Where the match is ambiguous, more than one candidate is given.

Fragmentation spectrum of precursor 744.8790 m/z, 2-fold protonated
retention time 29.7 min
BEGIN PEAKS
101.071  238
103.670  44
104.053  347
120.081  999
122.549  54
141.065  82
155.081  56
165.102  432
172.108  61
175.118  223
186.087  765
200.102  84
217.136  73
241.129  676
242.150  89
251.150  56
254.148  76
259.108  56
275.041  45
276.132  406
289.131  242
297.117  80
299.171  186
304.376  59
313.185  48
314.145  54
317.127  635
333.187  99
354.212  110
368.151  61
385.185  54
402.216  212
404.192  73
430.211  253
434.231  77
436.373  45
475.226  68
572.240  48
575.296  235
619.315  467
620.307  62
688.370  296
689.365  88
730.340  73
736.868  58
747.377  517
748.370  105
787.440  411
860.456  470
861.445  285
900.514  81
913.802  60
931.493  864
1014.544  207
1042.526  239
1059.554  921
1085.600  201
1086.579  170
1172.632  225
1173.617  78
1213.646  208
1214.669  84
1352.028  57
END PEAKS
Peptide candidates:
1) GGAMIQALQGQTGTR (fairly high, 90%)
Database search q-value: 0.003
Protein match: K Homology domain-containing protein (PCOR1329_LOCUS65216, A0ABN9W9C3)
Observed mass: 1487.743 Da
Order not shown by the fragments: G1-A3, G10-Q11, G13-T14
Ions assigned: 101.071 = Q immonium | 104.053 = M immonium | 172.108 = internal QA-CO | 175.118 = y1 | 186.087 = b3 | 200.102 = internal QA | 242.150 = internal IQ | 289.131 = a4 | 299.171 = internal LQG | 313.185 = internal IQA | 314.145 = internal QGQ | 317.127 = b4 | 333.187 = y3 | 402.216 = a5 | 430.211 = b5 | 434.231 = y4 | 619.315 = y6 | 730.340 = y7-NH3 | 747.377 = y7 | 860.456 = y8 | 931.493 = y9 | 1042.526 = y10-NH3 | 1059.554 = y10 | 1172.632 = y11

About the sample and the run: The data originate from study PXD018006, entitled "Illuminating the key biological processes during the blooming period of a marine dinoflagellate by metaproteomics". Organism(s): Prorocentrum donghaiense. Sample details: material: cells (field phytoplankton); setting: coastal sea, dinoflagellate bloom area; extract: tryptic peptides, high-pH reversed-phase fraction. Digestion: trypsin. Setup: Q Exactive HF, HCD.